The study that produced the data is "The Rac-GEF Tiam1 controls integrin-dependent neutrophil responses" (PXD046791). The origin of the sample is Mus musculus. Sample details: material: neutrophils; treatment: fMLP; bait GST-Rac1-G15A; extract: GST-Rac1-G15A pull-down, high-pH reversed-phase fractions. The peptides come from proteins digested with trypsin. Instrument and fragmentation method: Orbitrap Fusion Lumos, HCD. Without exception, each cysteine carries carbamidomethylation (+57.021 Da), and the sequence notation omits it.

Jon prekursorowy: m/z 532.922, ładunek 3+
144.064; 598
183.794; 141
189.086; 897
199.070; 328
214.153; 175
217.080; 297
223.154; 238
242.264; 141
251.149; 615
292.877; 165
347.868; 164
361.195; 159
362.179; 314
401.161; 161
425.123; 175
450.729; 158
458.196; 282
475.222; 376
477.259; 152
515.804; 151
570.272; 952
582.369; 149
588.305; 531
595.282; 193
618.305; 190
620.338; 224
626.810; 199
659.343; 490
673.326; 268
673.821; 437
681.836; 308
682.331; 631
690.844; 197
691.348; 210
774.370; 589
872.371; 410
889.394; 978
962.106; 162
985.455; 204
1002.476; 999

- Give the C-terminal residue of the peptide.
  Aspartate, symbol D.

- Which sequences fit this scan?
  - DTQLHLDDALRGQD (confidence 99%)

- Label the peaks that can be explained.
  1002.48  y9
889.39  y8
570.27  y10 2+
189.09  a2
682.33  y12-NH3 2+
251.15  int(LH)
774.37  y7
588.31  y5
659.34  y6
872.37  y8-NH3
475.22  y4
199.07  b2-H2O
681.84  y12-H2O 2+
217.08  b2
458.20  y4-NH3
223.15  int(LH-CO)
691.35  y12 2+ iso1
985.46  y9-NH3
626.81  y11 2+
690.84  y12 2+
595.28  b5
618.31  y11-NH3 2+